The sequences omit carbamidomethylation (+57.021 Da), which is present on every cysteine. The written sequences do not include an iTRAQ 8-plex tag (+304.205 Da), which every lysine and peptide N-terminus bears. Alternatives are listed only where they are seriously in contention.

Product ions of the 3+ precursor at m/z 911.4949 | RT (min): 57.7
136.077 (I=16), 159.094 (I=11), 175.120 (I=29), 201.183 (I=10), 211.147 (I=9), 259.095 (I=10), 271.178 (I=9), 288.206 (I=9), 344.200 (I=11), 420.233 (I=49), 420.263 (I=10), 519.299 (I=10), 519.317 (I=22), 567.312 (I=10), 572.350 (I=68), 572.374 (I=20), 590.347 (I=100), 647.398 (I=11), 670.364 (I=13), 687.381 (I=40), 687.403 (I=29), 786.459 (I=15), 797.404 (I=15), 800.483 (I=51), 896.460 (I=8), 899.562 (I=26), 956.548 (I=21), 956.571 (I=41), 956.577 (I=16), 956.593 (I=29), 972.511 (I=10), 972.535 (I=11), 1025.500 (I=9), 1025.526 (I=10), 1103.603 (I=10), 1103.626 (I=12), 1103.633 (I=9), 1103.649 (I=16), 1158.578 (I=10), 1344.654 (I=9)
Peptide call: DVAPLVGFLATDAGEWVN(+0.98)GQVIR
How sure: 0.98
Mass error: +5.2 ppm | Intensity explained: 69% | Order taken from the database: L9-T11, D12-A13, G14-E15, G19-V21
Assignments: 159.09 is Imm-W, 175.12 is y1, 211.15 is int(PL), 271.18 is y2-17, 288.21 is y2, 344.20 is y6(2+), 420.23 is b1, 519.32 is b2, 572.35 is y5, 590.35 is b3, 670.36 is y6-17, 687.38 is y6, 687.40 is b4, 786.46 is y7, 800.48 is b5, 899.56 is b6, 956.57 is b7, 972.54 is y8, 1103.63 is b8, 1158.58 is y10, 1344.65 is y12

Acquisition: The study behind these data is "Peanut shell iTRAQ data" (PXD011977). Sample source (organism): Arachis hypogaea. Sample details: run type: fraction series; material: shell; extract: high-pH reversed-phase peptide fraction; itraq channels: mixed treatment conditions. The digestion used trypsin. Tandem mass spectra were obtained on TripleTOF 5600.